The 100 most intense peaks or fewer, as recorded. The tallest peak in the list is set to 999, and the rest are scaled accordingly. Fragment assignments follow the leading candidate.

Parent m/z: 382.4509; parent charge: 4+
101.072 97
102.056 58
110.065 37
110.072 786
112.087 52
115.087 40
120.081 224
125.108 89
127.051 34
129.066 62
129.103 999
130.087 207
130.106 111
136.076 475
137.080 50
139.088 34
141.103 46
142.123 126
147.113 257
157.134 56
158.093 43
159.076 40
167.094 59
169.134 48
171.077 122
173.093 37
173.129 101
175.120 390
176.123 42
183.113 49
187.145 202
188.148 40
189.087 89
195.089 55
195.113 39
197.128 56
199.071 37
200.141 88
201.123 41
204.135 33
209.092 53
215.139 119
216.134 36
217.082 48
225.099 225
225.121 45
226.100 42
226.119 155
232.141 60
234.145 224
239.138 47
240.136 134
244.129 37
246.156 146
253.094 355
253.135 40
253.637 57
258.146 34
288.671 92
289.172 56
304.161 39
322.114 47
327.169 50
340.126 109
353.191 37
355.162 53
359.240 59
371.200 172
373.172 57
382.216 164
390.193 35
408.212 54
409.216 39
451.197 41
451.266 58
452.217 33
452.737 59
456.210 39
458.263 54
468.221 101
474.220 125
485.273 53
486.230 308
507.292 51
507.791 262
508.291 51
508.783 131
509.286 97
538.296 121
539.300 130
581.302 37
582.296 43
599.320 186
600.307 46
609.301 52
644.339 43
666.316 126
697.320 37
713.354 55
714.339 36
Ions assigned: 102.056: imm E; 110.072: imm H; 129.103: y1-H2O; 130.087: y1-NH3; 130.106: y1-H2O isotope; 147.113: y1; 187.145: a2; 188.148: a2 isotope; 197.128: b2-H2O; 215.139: b2; 216.134: y2-H2O; 234.145: y2; 322.114: internal-DHS-H2O; 340.126: internal-DHS; 353.191: y3-H2O; 355.162: internal-DKE-H2O; 371.200: y3; 373.172: internal-DKE; 458.263: b4; 468.221: y4-H2O; 474.220: internal-TDKE; 485.273: internal-KELN; 486.230: y4; 581.302: y5-H2O; 582.296: y5-NH3; 599.320: y5; 713.354: y6
Putative peptide: LTDKELNNIDHSK (confidence 0.99)
PTMs: none
Precursor error: +0.6 ppm
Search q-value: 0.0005
Protein match: MIF4G domain-containing protein (NCU07868, U9WGE0)
Protein's organism: Neurospora crassa
Precursor neutral mass: 1525.774 Da
Order not shown by the fragments: L1-T2, D3-K4, E5-N7

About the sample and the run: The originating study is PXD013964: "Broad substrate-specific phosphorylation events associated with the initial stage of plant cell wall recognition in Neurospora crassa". The sample derives from Neurospora crassa. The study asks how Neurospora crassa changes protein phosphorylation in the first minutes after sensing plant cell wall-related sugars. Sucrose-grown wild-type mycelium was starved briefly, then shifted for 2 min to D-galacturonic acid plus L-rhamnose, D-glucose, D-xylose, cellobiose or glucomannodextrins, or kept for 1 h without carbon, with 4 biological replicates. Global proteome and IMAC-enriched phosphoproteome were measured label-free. The sample: strain: FGSC 2489; genotype: wild type; medium: Vogel's salts, pre-grown on 2% sucrose; treatment: D-xylose; dose: 2 mM; time: 2 minute. Enzymatic digestion was performed using trypsin. Acquisition was done on Q Exactive.